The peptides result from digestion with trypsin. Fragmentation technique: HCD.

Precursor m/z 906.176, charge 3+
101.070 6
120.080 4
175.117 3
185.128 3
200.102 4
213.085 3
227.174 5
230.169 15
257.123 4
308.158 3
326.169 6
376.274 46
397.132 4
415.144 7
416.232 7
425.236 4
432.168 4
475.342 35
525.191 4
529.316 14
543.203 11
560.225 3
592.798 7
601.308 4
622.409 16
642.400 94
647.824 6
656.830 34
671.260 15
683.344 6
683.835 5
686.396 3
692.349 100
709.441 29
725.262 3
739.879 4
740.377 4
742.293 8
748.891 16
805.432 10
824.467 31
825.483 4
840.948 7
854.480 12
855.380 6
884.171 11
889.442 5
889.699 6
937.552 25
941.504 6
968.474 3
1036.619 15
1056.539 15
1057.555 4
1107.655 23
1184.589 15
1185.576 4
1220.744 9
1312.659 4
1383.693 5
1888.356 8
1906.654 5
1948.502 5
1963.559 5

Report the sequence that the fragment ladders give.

Charge 3+ and m/z 906.176 put the neutral mass of the precursor at 2715.506 Da.

y ions: C-terminus first, starting mass water plus a proton (19.018):
y1 376.274: +357.256 = K(+229.16)
y2 475.342: +99.068 = V
y3 622.409: +147.067 = F
y4 709.441: +87.032 = S
y5 824.467: +115.026 = D
y6 937.552: +113.085 = L/I
y7 1036.619: +99.067 = V
y8 1107.655: +71.036 = A
y9 1220.744: +113.089 = L/I
Delta (MH+ - last y): 1495.77 = an unread stretch

b ions: N-terminus first, starting mass one proton (1.007):
b? 416.232: +415.225 = perhaps W, or A + D, or E + G, after taking off the terminal +229.16 (order unknown)
b? 529.316: +113.084 = L/I
b? 642.400: +113.084 = L/I
b? 854.480: +212.080 = perhaps D + P (order unknown)
b? 941.504: +87.024 = S
b? 1056.539: +115.035 = D
b? 1184.589: +128.050 = Q
b? 1312.659: +128.070 = Q
b? 1383.693: +71.034 = A

Across the two ladders, b 1383.693 to the complement of y 1220.744: 113.08 = L/I

The steps fix <415.225>LL<212.080>SDQQALLAVLDSFVK[+229.1629], where a mass stands for residues that they leave open. Any L could be I.

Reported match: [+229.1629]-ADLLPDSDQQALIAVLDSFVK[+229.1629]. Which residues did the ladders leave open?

- [+229.1629]-AD: calculated 415.227, observed 415.225
- PD: calculated 212.080, observed 212.080
Total: 2715.510 Da calculated, 2715.506 Da from the precursor.

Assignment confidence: 90%
Annotated peaks: 376.274 y1; 475.342 y2; 622.409 y3; 709.441 y4; 824.467 y5; 937.552 y6; 1036.619 y7; 1107.655 y8; 1220.744 y9; 416.232 b2; 529.316 b3; 642.400 b4; 854.480 b6; 941.504 b7; 1056.539 b8; 1184.589 b9; 1312.659 b10; 1383.693 b11; 185.128 AL internal; 200.102 QA internal; 213.085 PD internal; 227.174 LL internal; 257.123 QQ internal; 326.169 LPD internal; 415.144 PDSD internal; 543.203 PDSDQ internal; 671.260 PDSDQQ internal; 101.070 Q immonium; 120.080 F immonium; 230.169 cleaved tag